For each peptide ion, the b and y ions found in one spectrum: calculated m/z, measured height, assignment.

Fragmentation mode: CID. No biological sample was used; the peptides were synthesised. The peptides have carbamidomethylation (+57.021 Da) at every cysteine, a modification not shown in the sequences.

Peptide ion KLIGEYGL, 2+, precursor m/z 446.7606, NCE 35
pic 132.102 / 5 y1
pic 189.123 / 21 y2
pic 242.186 / 19 b2
pic 352.187 / 97 y3
pic 352.703 / 17 b6(2+)
pic 355.270 / 88 b3
pic 381.213 / 8 b7(2+)
pic 412.292 / 6 b4
pic 481.229 / 4 y4
pic 538.251 / 82 y5
pic 541.334 / 100 b5
pic 651.335 / 43 y6
pic 704.398 / 46 b6
pic 761.419 / 51 b7

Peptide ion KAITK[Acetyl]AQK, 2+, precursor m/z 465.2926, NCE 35
pic 147.113 / 6 y1
pic 200.139 / 7 b2
pic 275.171 / 3 y2
pic 292.692 / 2 b5(2+)
pic 313.223 / 9 b3
pic 328.211 / 5 b6(2+)
pic 346.208 / 7 y3
pic 365.727 / 4 y6(2+)
pic 392.240 / 3 b7(2+)
pic 401.245 / 4 y7(2+)
pic 414.271 / 8 b4
pic 516.314 / 10 y4
pic 584.377 / 9 b5
pic 617.362 / 40 y5
pic 655.414 / 12 b6
pic 730.446 / 61 y6
pic 783.472 / 24 b7
pic 801.483 / 100 y7

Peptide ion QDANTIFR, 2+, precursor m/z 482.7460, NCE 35
pic 175.119 / 10 y1
pic 244.093 / 58 b2
pic 315.130 / 20 b3
pic 322.187 / 34 y2
pic 361.203 / 2 y6(2+)
pic 418.717 / 1 y7(2+)
pic 429.173 / 7 b4
pic 435.271 / 18 y3
pic 530.221 / 7 b5
pic 536.319 / 20 y4
pic 643.305 / 8 b6
pic 650.362 / 40 y5
pic 721.399 / 100 y6
pic 790.373 / 4 b7

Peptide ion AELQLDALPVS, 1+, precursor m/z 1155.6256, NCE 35
pic 555.314 / 2 b5
pic 670.341 / 2 b6
pic 714.403 / 1 y7
pic 741.378 / 17 b7
pic 854.462 / 100 b8
pic 951.515 / 3 b9
pic 955.546 / 2 y9
pic 1050.583 / 25 b10

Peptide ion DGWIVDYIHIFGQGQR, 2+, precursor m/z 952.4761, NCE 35
pic 359.135 / 19 b3
pic 360.199 / 5 y3
pic 471.749 / 2 y8(2+)
pic 472.219 / 12 b4
pic 488.258 / 4 y4
pic 528.291 / 3 y9(2+)
pic 545.279 / 29 y5
pic 571.287 / 5 b5
pic 609.823 / 5 y10(2+)
pic 667.336 / 6 y11(2+)
pic 686.314 / 5 b6
pic 692.347 / 80 y6
pic 708.851 / 1 b12(2+)
pic 716.870 / 15 y12(2+)
pic 773.412 / 18 y13(2+)
pic 805.432 / 50 y7
pic 849.378 / 16 b7
pic 866.452 / 8 y14(2+)
pic 894.963 / 47 y15(2+)
pic 942.490 / 100 y8
pic 962.462 / 7 b8
pic 1055.574 / 45 y9
pic 1099.521 / 34 b9
pic 1212.605 / 47 b10
pic 1218.638 / 50 y10
pic 1333.665 / 57 y11
pic 1359.673 / 24 b11
pic 1416.695 / 4 b12
pic 1432.733 / 35 y12
pic 1544.753 / 7 b13
pic 1545.817 / 7 y13
pic 1729.833 / 4 b15

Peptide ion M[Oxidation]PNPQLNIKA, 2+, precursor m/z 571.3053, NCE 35
pic 218.150 / 30 y2
pic 245.095 / 35 b2
pic 331.234 / 12 y3
pic 359.138 / 30 b3
pic 392.240 / 15 y7(2+)
pic 445.277 / 43 y4
pic 449.261 / 40 y8(2+)
pic 456.191 / 2 b4
pic 497.788 / 15 y9(2+)
pic 526.781 / 20 b9(2+)
pic 558.361 / 20 y5
pic 584.250 / 10 b5
pic 686.420 / 5 y6
pic 697.334 / 15 b6
pic 783.472 / 100 y7
pic 811.377 / 20 b7
pic 897.515 / 43 y8
pic 924.461 / 75 b8
pic 994.568 / 8 y9

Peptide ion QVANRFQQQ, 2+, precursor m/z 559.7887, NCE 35
pic 275.135 / 26 y2
pic 285.161 / 9 b5(2+)
pic 358.696 / 6 b6(2+)
pic 403.194 / 17 y3
pic 413.214 / 7 b4
pic 422.725 / 13 b7(2+)
pic 486.754 / 36 b8(2+)
pic 495.759 / 8 y8(2+)
pic 550.262 / 39 y4
pic 569.315 / 45 b5
pic 716.384 / 48 b6
pic 844.442 / 100 b7
pic 972.501 / 86 b8

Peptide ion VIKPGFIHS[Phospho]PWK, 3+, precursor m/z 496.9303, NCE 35
pic 147.113 / 2 y1
pic 213.160 / 15 b2
pic 333.192 / 7 y2
pic 341.255 / 5 b3
pic 367.655 / 16 y5(2+)
pic 378.244 / 2 b7(2+)
pic 424.197 / 7 y6(2+)
pic 430.245 / 40 y3
pic 438.307 / 4 b4
pic 446.774 / 7 b8(2+)
pic 526.242 / 56 y8(2+)
pic 530.273 / 4 b9(2+)
pic 574.768 / 53 y9(2+)
pic 578.799 / 2 b10(2+)
pic 597.243 / 14 y4
pic 638.816 / 100 y10(2+)
pic 642.397 / 11 b6
pic 671.839 / 23 b11(2+)
pic 695.358 / 32 y11(2+)
pic 734.302 / 16 y5
pic 755.481 / 7 b7
pic 847.386 / 4 y6
pic 1051.476 / 7 y8
pic 1148.529 / 2 y9

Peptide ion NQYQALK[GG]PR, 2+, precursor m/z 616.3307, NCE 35
pic 175.119 / 1 y1
pic 243.109 / 22 b2
pic 272.172 / 100 y2
pic 406.172 / 23 b3
pic 495.280 / 6 y7(2+)
pic 514.310 / 81 y3
pic 534.231 / 13 b4
pic 559.309 / 32 y8(2+)
pic 605.268 / 23 b5
pic 627.394 / 37 y4
pic 698.431 / 40 y5
pic 718.352 / 35 b6
pic 826.489 / 39 y6
pic 960.490 / 94 b7
pic 989.553 / 54 y7

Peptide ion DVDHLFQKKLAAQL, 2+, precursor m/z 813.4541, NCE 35
pic 260.160 / 3 y2
pic 331.198 / 3 y3
pic 402.235 / 2 y4
pic 450.287 / 2 y8(2+)
pic 467.188 / 16 b4
pic 515.319 / 4 y5
pic 556.298 / 3 b9(2+)
pic 580.273 / 30 b5
pic 612.840 / 4 b10(2+)
pic 643.414 / 19 y6
pic 648.359 / 82 b11(2+)
pic 683.878 / 42 b12(2+)
pic 706.406 / 18 y12(2+)
pic 727.341 / 19 b6
pic 747.907 / 100 b13(2+)
pic 755.941 / 29 y13(2+)
pic 771.509 / 13 y7
pic 855.400 / 14 b7
pic 899.567 / 10 y8
pic 983.495 / 14 b8
pic 1046.636 / 35 y9
pic 1111.589 / 12 b9
pic 1159.720 / 12 y10
pic 1224.674 / 10 b10
pic 1295.711 / 12 b11
pic 1296.779 / 8 y11
pic 1366.748 / 17 b12

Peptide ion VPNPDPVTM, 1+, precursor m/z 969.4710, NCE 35
pic 311.171 / 4 b3
pic 408.224 / 1 b4
pic 447.227 / 32 y4
pic 523.251 / 100 b5
pic 562.254 / 4 y5
pic 620.304 / 10 b6
pic 659.307 / 68 y6
pic 719.372 / 36 b7
pic 773.350 / 26 y7
pic 820.420 / 22 b8
pic 870.403 / 25 y8

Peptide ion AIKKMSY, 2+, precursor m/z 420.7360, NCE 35
pic 182.081 / 18 y1
pic 185.128 / 14 b2
pic 269.113 / 11 y2
pic 313.223 / 2 b3
pic 328.675 / 23 y5(2+)
pic 330.199 / 19 b6(2+)
pic 385.217 / 28 y6(2+)
pic 400.154 / 4 y3
pic 441.318 / 3 b4
pic 528.249 / 22 y4
pic 572.359 / 8 b5
pic 656.344 / 100 y5
pic 659.391 / 11 b6
pic 769.428 / 1 y6

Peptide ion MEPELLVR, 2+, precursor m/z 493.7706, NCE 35
pic 261.090 / 34 b2
pic 274.187 / 2 y2
pic 363.729 / 98 y6(2+)
pic 387.271 / 2 y3
pic 500.355 / 3 y4
pic 600.270 / 1 b5
pic 629.398 / 1 y5
pic 713.354 / 2 b6
pic 726.451 / 100 y6
pic 812.422 / 1 b7
pic 855.493 / 2 y7